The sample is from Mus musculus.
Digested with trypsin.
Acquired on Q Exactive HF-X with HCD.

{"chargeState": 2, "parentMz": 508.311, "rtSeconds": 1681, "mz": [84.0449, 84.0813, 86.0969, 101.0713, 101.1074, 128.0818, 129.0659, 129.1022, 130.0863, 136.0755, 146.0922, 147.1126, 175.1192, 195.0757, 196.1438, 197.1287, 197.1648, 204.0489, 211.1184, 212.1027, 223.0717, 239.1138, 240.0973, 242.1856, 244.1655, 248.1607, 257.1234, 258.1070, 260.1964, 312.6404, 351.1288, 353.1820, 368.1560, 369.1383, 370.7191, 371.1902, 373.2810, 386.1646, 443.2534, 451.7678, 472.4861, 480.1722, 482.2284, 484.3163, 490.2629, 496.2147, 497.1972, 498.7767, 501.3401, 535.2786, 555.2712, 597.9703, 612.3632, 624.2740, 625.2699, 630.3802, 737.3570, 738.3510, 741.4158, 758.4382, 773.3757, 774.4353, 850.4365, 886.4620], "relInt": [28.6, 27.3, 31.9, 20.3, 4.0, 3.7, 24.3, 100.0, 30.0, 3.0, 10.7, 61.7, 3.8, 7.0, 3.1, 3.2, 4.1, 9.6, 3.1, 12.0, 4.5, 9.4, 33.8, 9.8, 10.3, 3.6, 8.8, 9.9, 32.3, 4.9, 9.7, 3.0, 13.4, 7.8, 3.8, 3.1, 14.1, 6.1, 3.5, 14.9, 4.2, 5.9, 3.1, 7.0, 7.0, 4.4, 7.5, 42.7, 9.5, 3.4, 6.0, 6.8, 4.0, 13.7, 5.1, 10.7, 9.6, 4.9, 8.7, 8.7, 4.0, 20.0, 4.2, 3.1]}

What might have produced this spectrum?
LKGLEQVTK, 95%

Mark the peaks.
129.10 = y1-H2O, 147.11 = y1, 86.10 = imm. L/I, 130.09 = y1-NH3, 84.04 = imm. E-H2O, 84.08 = imm. K-NH3, 101.07 = imm. Q, 774.44 = y7, 451.77 = y8^2+, 242.19 = b2, 101.11 = imm. K, 248.16 = y2, 443.25 = y8-NH3^2+, 371.19 = internal LEQ, 353.18 = internal LEQ-H2O

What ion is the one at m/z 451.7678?
It is y8^2+ at m/z 451.7678: the last 8 residues (KGLEQVTK), charge 2+.

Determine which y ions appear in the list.
y1, y2, y7 and y8.

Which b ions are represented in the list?
b2.

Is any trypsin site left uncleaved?
The count is 1, after K2.